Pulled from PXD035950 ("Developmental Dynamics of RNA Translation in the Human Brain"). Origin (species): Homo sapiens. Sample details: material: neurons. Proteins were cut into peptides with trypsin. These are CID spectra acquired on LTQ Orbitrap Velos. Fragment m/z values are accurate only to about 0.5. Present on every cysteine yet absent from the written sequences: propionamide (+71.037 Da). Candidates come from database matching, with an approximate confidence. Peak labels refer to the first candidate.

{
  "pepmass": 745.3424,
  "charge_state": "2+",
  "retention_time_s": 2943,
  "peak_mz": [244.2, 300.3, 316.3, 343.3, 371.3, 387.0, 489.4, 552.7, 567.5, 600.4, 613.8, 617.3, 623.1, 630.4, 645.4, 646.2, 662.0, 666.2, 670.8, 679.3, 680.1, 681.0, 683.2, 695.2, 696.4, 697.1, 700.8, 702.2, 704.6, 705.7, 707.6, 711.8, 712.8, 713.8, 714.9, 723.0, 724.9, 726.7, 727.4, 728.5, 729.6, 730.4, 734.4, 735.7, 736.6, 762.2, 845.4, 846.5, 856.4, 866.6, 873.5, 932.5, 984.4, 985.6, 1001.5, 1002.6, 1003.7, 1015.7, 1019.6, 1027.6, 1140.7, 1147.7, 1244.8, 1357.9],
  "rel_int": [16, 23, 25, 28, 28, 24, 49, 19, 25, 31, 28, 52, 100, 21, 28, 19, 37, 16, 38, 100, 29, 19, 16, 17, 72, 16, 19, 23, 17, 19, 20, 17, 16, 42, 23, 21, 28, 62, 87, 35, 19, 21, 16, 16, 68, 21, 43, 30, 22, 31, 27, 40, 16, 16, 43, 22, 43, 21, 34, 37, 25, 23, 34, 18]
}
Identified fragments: 489.4: y4 | 617.3: y5 | 730.4: y6 | 845.4: y7 | 932.5: y8 | 1019.6: y9 | 1147.7: y10 | 343.3: b3 | 645.4: b6 | 873.5: b8 | 1001.5: b9 | 1244.8: b11 | 856.4: b8-NH3 | 984.4: b9-NH3 | 736.6: precursor-H2O++ | 846.5: y7 M+1 | 1002.6: b9 M+1
Top candidate: NVEQSSDLQDQLN (99%)
Matched intensity: 29%
Bonds covered: 8 of 12
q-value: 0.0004
Species: Homo sapiens
Neutral mass: 1488.670 Da
Peptide ends: one end was not made by the enzyme
Residues the ladder does not order: N1-E3, D10-Q11, L12-N13